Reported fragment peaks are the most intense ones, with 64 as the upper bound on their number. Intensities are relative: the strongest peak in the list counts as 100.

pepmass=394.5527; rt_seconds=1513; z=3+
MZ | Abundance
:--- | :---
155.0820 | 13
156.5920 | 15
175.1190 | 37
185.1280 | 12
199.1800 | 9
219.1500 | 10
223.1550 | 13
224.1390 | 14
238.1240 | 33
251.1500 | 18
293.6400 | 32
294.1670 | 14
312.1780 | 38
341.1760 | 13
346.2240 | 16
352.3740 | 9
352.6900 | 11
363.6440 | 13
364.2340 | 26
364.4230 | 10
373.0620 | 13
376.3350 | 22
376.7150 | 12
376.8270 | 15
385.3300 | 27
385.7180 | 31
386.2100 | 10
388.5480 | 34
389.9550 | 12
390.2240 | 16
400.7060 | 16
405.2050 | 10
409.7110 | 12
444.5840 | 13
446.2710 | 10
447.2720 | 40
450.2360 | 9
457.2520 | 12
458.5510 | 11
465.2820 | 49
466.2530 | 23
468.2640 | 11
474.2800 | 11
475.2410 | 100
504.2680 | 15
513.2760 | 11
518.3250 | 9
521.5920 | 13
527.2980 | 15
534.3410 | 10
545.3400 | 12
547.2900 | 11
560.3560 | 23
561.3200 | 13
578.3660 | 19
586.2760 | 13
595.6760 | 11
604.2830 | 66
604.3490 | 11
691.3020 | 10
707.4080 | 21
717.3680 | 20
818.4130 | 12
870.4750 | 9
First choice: HLLTLEYHR, 99%
Modifications: none
Molecular formula: C54H84N16O14
Theoretical neutral mass: 1180.6353 Da
Mass error: +0.8 ppm
Explained intensity: 61%
Backbone bonds with an ion: 7 of 8
Protein: Uncharacterized protein (TGME49_258458, S8F116)
Position in protein: 174-182
Measured neutral mass: 1180.636 Da
Ion assignments: 156.5920 [y2++], 175.1190 [y1+], 223.1550 [a2+], 224.1390 [b4-H2O++], 238.1240 [y3++], 251.1500 [b2+], 293.6400 [y4-H2O++], 294.1670 [y2-H2O+], 312.1780 [y2+], 346.2240 [b3-H2O+], 364.2340 [b3+], 388.5480 [parent-H2O+++], 400.7060 [y6-H2O++], 409.7110 [y6++], 447.2720 [b4-H2O+], 457.2520 [y7-H2O++], 465.2820 [b4+], 466.2530 [y7++], 475.2410 [y3+], 504.2680 [b8++], 560.3560 [b5-H2O+], 578.3660 [b5+], 586.2760 [y4-H2O+], 604.2830 [y4+], 707.4080 [b6+], 717.3680 [y5+], 818.4130 [y6+], 870.4750 [b7+]

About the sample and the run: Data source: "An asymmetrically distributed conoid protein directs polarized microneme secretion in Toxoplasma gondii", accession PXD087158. organism=Toxoplasma gondii ME49. Experimental condition: extract: streptavidin enrichment of biotinylated proteins, in-gel tryptic digest. Proteolytic enzyme: trypsin.